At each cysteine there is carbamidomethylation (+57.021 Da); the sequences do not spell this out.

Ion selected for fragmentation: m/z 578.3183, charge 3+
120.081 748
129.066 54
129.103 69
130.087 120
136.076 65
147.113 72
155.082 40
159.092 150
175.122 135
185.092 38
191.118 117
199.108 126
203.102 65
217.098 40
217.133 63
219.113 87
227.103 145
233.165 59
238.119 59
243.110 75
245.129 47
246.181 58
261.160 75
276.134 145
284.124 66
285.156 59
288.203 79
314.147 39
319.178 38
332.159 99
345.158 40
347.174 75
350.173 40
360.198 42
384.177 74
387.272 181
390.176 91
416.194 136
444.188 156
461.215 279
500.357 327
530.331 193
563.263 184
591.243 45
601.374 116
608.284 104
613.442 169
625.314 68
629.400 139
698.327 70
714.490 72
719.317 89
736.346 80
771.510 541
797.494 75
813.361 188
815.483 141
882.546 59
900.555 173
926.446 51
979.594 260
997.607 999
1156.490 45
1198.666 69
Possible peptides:
  FAGANFQPEGTLLVLR (99%)
Modifications: none
Explained intensity: 66%
Backbone bonds with an ion: 14 of 15
Protein match: D-3-phosphoglycerate dehydrogenase (SMACR_03452, A0A8S8ZXM4)
Species: Sordaria macrospora
Precursor neutral mass: 1731.933 Da
Order not fixed by the main ion series: F1-A2
What each peak is: 120.08 F immonium, 129.07 int AG, 175.12 y1+, 191.12 a2+, 199.11 int PE-CO, 219.11 b2+, 227.10 int PE, 243.11 int GAN, 276.13 b3+, 284.12 int PEG, 288.20 y2+, 314.15 int AGAN, 319.18 a4+, 347.17 b4+, 387.27 y3+, 390.18 int NFQ, 444.19 b5-NH3+, 461.22 b5+, 500.36 y4+, 608.28 b6+, 613.44 y5+, 714.49 y6+, 719.32 b7-NH3+, 736.35 b7+, 771.51 y7+, 882.55 y8-H2O+, 900.56 y8+, 979.59 y9-H2O+, 997.61 y9+

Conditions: The sample was obtained from Sordaria macrospora. Recorded for this sample: material: mycelium; medium: Sordaria Westergaard's medium with 50 nM biotin and 40 mg/L arginine; time: 4 days growth; treatment: biotin boost 10 µM, 30 min; extract: biotin affinity purification (Strep-Tactin). The sample was digested using trypsin. Note that the instrument was Q Exactive HF. Fragments with a clear isotope pattern were recalculated as singly charged ions.